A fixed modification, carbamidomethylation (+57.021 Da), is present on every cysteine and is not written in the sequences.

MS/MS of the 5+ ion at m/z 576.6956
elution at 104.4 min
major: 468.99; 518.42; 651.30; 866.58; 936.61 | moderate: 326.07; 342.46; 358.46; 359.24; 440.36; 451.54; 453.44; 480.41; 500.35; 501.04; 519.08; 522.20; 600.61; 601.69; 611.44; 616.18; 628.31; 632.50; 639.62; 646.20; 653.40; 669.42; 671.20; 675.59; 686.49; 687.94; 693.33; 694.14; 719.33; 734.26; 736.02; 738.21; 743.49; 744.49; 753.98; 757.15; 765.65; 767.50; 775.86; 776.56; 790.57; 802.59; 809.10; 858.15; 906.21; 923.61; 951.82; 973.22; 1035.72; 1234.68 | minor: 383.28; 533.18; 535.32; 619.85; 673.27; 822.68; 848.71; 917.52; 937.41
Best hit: KKPSIGGGGFSDKDLEDIVGGGDYKPDK (very strong)
PTMs: none; Elemental formula: C126H199N33O44; Calculated monoisotopic mass: 2878.4349 Da; Precursor mass error: +2.3 ppm; Bonds covered: 11 of 27; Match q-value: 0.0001; Protein's organism: Bos taurus; Order not fixed by the main ion series: K1-G6, G9-F10, S11-D14, L15-E16, G21-K25, P26-K28
What each peak is:
- 359.24: y3
- 440.36: y8^2
- 936.61: y9
- 468.99: y9^2
- 1035.72: y10
- 518.42: y10^2
- 651.30: y18^3
- 719.33: y20^3
- 738.21: y21^3
- 611.44: b6
- 687.94: b14^2
- 809.10: b16^2
- 866.58: b17^2
- 632.50: y12^2 or y5-H2O

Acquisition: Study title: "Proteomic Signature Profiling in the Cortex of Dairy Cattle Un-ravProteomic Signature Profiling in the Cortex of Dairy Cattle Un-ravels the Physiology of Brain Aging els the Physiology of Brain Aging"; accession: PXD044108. The sample material stems from Bos taurus. Recorded for this sample: material: brain cortex; health: healthy; treatment: adult (7-12 years). Digestion enzyme: trypsin. MS2 spectra: CID, acquired on LTQ Orbitrap. Fragment masses are of low resolution, good to about 0.5 m/z.